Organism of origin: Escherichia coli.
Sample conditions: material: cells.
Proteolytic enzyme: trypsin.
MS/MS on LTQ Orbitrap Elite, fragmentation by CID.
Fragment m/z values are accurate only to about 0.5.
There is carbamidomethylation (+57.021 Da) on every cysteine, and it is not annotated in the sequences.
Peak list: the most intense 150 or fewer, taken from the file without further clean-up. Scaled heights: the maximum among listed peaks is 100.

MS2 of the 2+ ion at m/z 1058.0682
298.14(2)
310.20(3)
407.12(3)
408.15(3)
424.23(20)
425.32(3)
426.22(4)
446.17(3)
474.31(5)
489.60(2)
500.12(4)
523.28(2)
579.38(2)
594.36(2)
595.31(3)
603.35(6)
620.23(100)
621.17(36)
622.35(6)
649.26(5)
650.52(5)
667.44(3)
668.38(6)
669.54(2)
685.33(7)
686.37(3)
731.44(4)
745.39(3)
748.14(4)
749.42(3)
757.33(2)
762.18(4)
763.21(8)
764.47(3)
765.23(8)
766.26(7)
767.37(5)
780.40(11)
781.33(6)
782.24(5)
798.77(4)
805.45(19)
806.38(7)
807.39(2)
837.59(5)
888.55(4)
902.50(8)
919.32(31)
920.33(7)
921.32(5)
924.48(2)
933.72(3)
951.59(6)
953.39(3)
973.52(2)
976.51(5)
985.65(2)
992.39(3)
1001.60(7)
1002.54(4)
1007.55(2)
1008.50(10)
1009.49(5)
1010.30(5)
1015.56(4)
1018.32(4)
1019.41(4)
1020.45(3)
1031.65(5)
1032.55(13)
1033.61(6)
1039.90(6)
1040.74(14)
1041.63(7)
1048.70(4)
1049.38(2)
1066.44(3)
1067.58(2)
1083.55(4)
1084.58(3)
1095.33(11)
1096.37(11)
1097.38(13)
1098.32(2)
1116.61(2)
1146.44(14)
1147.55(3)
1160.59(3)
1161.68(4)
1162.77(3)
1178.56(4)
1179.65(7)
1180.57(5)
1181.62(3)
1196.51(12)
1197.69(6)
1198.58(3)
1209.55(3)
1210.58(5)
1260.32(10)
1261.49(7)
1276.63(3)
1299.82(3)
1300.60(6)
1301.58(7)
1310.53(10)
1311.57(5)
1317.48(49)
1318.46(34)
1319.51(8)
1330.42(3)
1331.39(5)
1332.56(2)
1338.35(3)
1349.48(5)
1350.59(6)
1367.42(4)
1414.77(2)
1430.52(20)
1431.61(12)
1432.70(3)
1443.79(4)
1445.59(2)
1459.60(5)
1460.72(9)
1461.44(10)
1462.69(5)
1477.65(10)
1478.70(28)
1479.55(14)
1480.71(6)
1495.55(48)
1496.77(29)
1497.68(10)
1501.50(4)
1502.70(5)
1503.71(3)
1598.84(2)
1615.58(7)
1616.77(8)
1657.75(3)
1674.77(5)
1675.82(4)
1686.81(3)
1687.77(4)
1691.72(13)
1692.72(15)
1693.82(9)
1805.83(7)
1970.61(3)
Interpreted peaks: 424.23 [y3 +NYK]; 523.28 [y4 +V]; 620.23 [y5 +P]; 805.45 [y7 +GQ]; 919.32 [y8 +N]; 1032.55 [y9 +I]; 1146.44 [y10 +N]; 1260.32 [y11 +N]; 1317.48 [y12 +G]; 1430.52 [y13 +L]; 1615.58 [y15 +NA]; 1686.81 [y16 +A]; 500.12 [b5]; 685.33 [b7 +NA]; 1083.55 [b11]; 1196.51 [b12 +I]; 1310.53 [b13 +N]; 1495.55 [b15 +GQ]; 1691.72 [b17 +PV]; 1805.83 [b18 +N]; 407.12 [y3-NH3]; 780.40 [b8-H2O]; 1066.44 [b11-NH3]; 1178.56 [b12-H2O]; 1350.59 [b14-NH3]; 1477.65 [b15-H2O]; 1478.70 [b15-NH3]; 1674.77 [b17-NH3]; 425.32 [y3 13C]; 621.17 [y5 13C]; 686.37 [b7 13C]; 806.38 [y7 13C]; 920.33 [y8 13C]; 1033.61 [y9 13C]; 1067.58 [b11-NH3 13C]; 1084.58 [b11 13C]; 1147.55 [y10 13C]; 1197.69 [b12 13C]; 1261.49 [y11 13C]; 1311.57 [b13 13C]; 1318.46 [y12 13C]; 1431.61 [y13 13C]; 1479.55 [b15-NH3 13C]; 1616.77 [y15 13C]; 1675.82 [b17-NH3 13C]; 1692.72 [b17 13C]
Match: LTTIANALGNNINGQPVNYK, near certain
Mods: none; Molecular formula: C92H151N27O30; Theoretical neutral mass: 2114.1120 Da; Cleavages seen: 13 of 19; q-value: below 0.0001; Species: Escherichia coli; Order not fixed by the main ion series: L1-I4, N6-A7, G14-Q15, Y19-K20